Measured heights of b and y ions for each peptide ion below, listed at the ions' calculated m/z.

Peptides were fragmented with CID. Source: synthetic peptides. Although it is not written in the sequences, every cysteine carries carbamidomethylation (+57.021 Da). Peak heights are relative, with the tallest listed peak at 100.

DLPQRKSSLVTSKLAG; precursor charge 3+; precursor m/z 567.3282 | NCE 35
[229.118,7] "b2"
[238.147,1] "y5++"
[260.160,3] "y3"
[326.171,1] "b3"
[388.255,4] "y4"
[394.747,1] "y8++"
[413.233,5] "b7++"
[438.263,2] "y9++"
[454.230,5] "b4"
[456.749,5] "b8++"
[475.287,11] "y5"
[481.779,7] "y10++"
[545.827,14] "y11++"
[576.335,25] "y6"
[610.331,2] "b5"
[613.349,5] "b11++"
[656.865,6] "b12++"
[675.404,23] "y7"
[687.907,5] "y13++"
[720.912,25] "b13++"
[736.433,100] "y14++"
[738.426,8] "b6"
[777.454,18] "b14++"
[788.488,6] "y8"
[812.973,5] "b15++"
[825.458,1] "b7"
[875.520,5] "y9"
[912.490,1] "b8"
[962.552,5] "y10"
[1025.574,1] "b9"
[1090.647,1] "y11"
[1225.690,1] "b11"

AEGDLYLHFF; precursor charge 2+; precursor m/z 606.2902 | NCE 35
[201.087,18] "b2"
[258.108,4] "b3"
[313.155,14] "y2"
[373.135,13] "b4"
[420.226,1] "y6++"
[450.214,46] "y3"
[450.217,46] "b8++"
[486.219,27] "b5"
[506.250,6] "y8++"
[523.751,10] "b9++"
[563.298,47] "y4"
[570.772,6] "y9++"
[649.283,21] "b6"
[726.361,79] "y5"
[762.367,19] "b7"
[839.445,30] "y6"
[899.426,24] "b8"
[954.472,9] "y7"
[1011.493,100] "y8"
[1046.494,11] "b9"
[1140.536,1] "y9"

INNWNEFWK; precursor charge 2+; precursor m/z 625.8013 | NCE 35
[228.134,26] "b2"
[333.192,20] "y2"
[342.177,11] "b3"
[455.216,1] "y6++"
[480.261,26] "y3"
[512.238,17] "y7++"
[528.257,12] "b4"
[569.259,27] "y8++"
[642.299,5] "b5"
[723.346,59] "y5"
[771.342,6] "b6"
[909.425,46] "y6"
[918.410,6] "b7"
[1023.468,100] "y7"
[1104.490,14] "b8"
[1137.511,14] "y8"

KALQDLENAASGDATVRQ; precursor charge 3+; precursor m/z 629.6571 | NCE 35
[200.139,1] "b2"
[221.145,1] "b4++"
[252.150,1] "y4++"
[278.658,1] "b5++"
[303.178,10] "y2"
[313.223,1] "b3"
[335.200,1] "b6++"
[345.182,1] "y6++"
[373.693,1] "y7++"
[399.721,1] "b7++"
[402.246,9] "y3"
[417.209,3] "y8++"
[441.282,1] "b4"
[452.728,2] "y9++"
[456.743,2] "b8++"
[488.246,1] "y10++"
[492.261,13] "b9++"
[503.294,14] "y4"
[527.780,9] "b10++"
[545.268,1] "y11++"
[556.309,3] "b5"
[571.296,16] "b11++"
[574.331,8] "y5"
[599.807,4] "b12++"
[657.320,11] "b13++"
[666.331,1] "y13++"
[669.393,1] "b6"
[689.358,8] "y6"
[692.839,16] "b14++"
[723.845,1] "y14++"
[743.363,10] "b15++"
[746.379,14] "y7"
[787.874,1] "y15++"
[792.897,14] "b16++"
[798.436,3] "b7"
[833.411,14] "y8"
[844.416,1] "y16++"
[870.947,100] "b17++"
[879.935,2] "y17++"
[904.448,3] "y9"
[912.479,2] "b8"
[975.485,1] "y10"
[983.516,5] "b9"
[1054.553,4] "b10"
[1089.528,1] "y11"
[1141.585,1] "b11"
[1198.606,1] "b12"
[1218.571,1] "y12"
[1313.633,1] "b13"
[1485.718,1] "b15"
[1584.786,1] "b16"

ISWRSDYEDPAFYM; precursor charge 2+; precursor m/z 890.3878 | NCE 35
[313.122,14] "y2"
[387.203,1] "b3"
[460.190,4] "y3"
[519.238,1] "b8++"
[531.227,1] "y4"
[543.304,4] "b4"
[625.278,1] "b10++"
[628.280,29] "y5"
[630.336,2] "b5"
[660.796,6] "b11++"
[697.290,2] "y11++"
[734.331,52] "b12++"
[743.307,10] "y6"
[745.363,6] "b6"
[790.330,4] "y12++"
[815.862,100] "b13++"
[833.846,1] "y13++"
[872.349,10] "y7"
[908.426,6] "b7"
[1035.413,3] "y8"
[1037.469,20] "b8"
[1150.440,1] "y9"
[1152.496,49] "b9"
[1237.472,2] "y10"
[1249.548,1] "b10"
[1320.585,17] "b11"
[1393.573,1] "y11"
[1467.654,47] "b12"
[1579.652,1] "y12"
[1630.717,1] "b13"

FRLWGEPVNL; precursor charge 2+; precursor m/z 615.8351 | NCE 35
[246.145,23] "y2"
[304.177,4] "b2"
[345.213,1] "y3"
[395.206,1] "b6++"
[417.261,6] "b3"
[442.266,88] "y4"
[443.732,2] "b7++"
[493.266,8] "b8++"
[542.301,4] "y9++"
[550.288,69] "b9++"
[571.309,4] "y5"
[603.340,15] "b4"
[628.330,4] "y6"
[660.362,5] "b5"
[789.404,100] "b6"
[814.409,4] "y7"
[886.457,1] "b7"
[927.493,7] "y8"
[985.525,45] "b8"
[1083.595,1] "y9"
[1099.568,3] "b9"

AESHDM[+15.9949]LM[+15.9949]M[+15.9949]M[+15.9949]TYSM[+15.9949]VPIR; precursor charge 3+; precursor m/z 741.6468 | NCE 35
[213.093,1] "b4++"
[288.119,6] "b3"
[288.203,6] "y2"
[316.183,3] "y5++"
[344.124,1] "b6++"
[359.699,5] "y6++"
[385.256,77] "y3"
[400.666,4] "b7++"
[425.178,2] "b4"
[441.231,5] "y7++"
[474.184,14] "b8++"
[484.324,21] "y4"
[491.755,2] "y8++"
[540.205,8] "b5"
[547.701,29] "b9++"
[565.273,8] "y9++"
[621.219,32] "b10++"
[631.360,34] "y5"
[638.790,47] "y10++"
[671.743,64] "b11++"
[687.240,28] "b6"
[712.308,35] "y11++"
[718.392,100] "y6"
[753.274,7] "b12++"
[768.850,9] "y12++"
[796.790,17] "b13++"
[800.324,23] "b7"
[842.368,8] "y13++"
[870.308,19] "b14++"
[881.455,65] "y7"
[919.842,63] "b15++"
[947.360,44] "b8"
[968.369,7] "b16++"
[968.411,7] "y15++"
[982.503,37] "y8"
[1011.927,4] "y16++"
[1024.911,10] "b17++"
[1076.448,3] "y17++"
[1094.395,8] "b9"
[1129.538,9] "y9"
[1241.431,4] "b10"
[1276.573,2] "y10"
[1342.478,2] "b11"
[1505.542,1] "b12"
[1592.574,1] "b13"

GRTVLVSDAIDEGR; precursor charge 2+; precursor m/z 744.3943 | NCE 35
[214.130,1] "b2"
[232.140,14] "y2"
[315.178,2] "b3"
[357.219,1] "b7++"
[361.183,62] "y3"
[388.183,1] "y7++"
[414.246,3] "b4"
[450.251,1] "b9++"
[476.210,5] "y4"
[481.233,1] "y9++"
[527.330,6] "b5"
[564.306,1] "b11++"
[587.309,2] "y11++"
[589.294,3] "y5"
[626.398,9] "b6"
[637.833,1] "y12++"
[657.338,1] "b13++"
[660.331,94] "y6"
[715.884,26] "y13++"
[775.358,5] "y7"
[828.457,89] "b8"
[862.390,19] "y8"
[899.495,7] "b9"
[961.458,11] "y9"
[1012.579,12] "b10"
[1074.543,9] "y10"
[1127.605,100] "b11"
[1173.611,6] "y11"
[1256.648,23] "b12"
[1274.659,10] "y12"
[1313.670,9] "b13"